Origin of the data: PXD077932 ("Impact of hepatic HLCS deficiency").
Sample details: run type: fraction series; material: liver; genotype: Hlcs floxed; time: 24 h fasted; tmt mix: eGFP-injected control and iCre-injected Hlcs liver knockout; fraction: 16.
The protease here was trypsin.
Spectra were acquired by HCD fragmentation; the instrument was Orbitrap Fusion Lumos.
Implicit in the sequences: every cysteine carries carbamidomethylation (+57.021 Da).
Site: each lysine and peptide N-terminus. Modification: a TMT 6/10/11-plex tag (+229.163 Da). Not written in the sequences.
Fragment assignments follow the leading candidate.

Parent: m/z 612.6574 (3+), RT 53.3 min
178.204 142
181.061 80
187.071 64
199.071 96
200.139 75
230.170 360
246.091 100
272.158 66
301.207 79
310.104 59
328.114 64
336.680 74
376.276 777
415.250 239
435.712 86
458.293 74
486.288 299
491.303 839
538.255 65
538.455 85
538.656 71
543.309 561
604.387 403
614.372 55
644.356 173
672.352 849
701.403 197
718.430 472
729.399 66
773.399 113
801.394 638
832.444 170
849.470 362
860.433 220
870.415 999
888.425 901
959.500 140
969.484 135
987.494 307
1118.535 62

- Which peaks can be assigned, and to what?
  y1+ +K: 376.276
y2+ +D: 491.303
y3+ +L: 604.387
y4+ +N: 718.430
y5+ +M: 849.470
b1+ +A: 301.207
b2+ +N: 415.250
b3+ +A: 486.288
b4+ +G: 543.309
b5+ +E: 672.352
b6+ +E: 801.394
b7+ +S: 888.425
b8+ +V: 987.494
b9+ +M: 1118.535
y4-NH3+: 701.403
y5-NH3+: 832.444
b7-H2O+: 870.415
b8-H2O+: 969.484
a3+: 458.293
a5+: 644.356
a6+: 773.399
a7+: 860.433
a8+: 959.500
int(GE): 187.071
int(MN): 246.091
whole tag: 230.170

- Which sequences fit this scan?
  1) ANAGEESVMNLDK, probability 99%